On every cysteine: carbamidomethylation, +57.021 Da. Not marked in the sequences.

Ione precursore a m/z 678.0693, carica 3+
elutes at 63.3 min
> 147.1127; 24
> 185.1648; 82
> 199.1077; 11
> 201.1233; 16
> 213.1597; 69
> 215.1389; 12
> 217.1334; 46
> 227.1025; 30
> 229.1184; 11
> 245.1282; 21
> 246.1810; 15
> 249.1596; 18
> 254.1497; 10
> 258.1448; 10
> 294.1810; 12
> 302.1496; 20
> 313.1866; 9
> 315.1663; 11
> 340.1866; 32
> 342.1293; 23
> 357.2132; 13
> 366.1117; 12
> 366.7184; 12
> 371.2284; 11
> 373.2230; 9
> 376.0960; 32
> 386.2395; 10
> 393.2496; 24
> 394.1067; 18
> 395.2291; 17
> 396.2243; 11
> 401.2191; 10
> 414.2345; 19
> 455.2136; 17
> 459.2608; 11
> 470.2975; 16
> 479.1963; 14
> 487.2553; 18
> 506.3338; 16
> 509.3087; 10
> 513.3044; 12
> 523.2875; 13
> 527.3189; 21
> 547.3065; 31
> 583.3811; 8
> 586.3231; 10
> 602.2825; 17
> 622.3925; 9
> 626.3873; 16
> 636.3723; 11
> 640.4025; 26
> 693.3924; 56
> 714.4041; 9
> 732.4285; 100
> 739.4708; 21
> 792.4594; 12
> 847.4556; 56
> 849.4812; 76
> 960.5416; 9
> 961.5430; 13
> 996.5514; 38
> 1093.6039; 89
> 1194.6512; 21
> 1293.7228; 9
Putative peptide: IVITGVGVVTPFGVGLQTFK
Probability: 99%
Precursor error: +4.5 ppm | Explained intensity: 56% | Bonds covered: 15 of 19 | From protein: 3-oxoacyl-[acyl-carrier-protein] synthase 2 (fabF, B5Y774) | Taxon: Coprothermobacter proteolyticus
What each peak is: 147.1127 = y(1), 185.1648 = a(2), 199.1077 = internal TP, 201.1233 = internal VT, 213.1597 = b(2), 215.1389 = internal IT, 217.1334 = internal PF-28, 245.1282 = internal PF, 258.1448 = internal TGV, 294.1810 = y(2), 302.1496 = internal PFG, 313.1866 = internal GVGV, 315.1663 = internal TGVG, 357.2132 = internal GVVT, 371.2284 = internal VITG, 395.2291 = y(3), 401.2191 = internal PFGV, 523.2875 = y(4), 547.3065 = y(10)^2, 583.3811 = b(6), 622.3925 = b(7)-18, 636.3723 = y(5), 640.4025 = b(7), 693.3924 = y(6), 739.4708 = b(8), 792.4594 = y(7), 849.4812 = y(8), 996.5514 = y(9), 1093.6039 = y(10), 1194.6512 = y(11), 1293.7228 = y(12)

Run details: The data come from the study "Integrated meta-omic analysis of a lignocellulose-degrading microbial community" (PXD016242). Experimental condition: organism: SEM1b microbial consortium (Ruminiclostridium thermocellum, Coprothermobacter proteolyticus, Methanothermobacter thermautotrophicus and others); material: cells from culture; medium: spruce cellulose medium; time: 23 h. The digest was prepared with trypsin. Instrument: Q Exactive; fragmentation: HCD.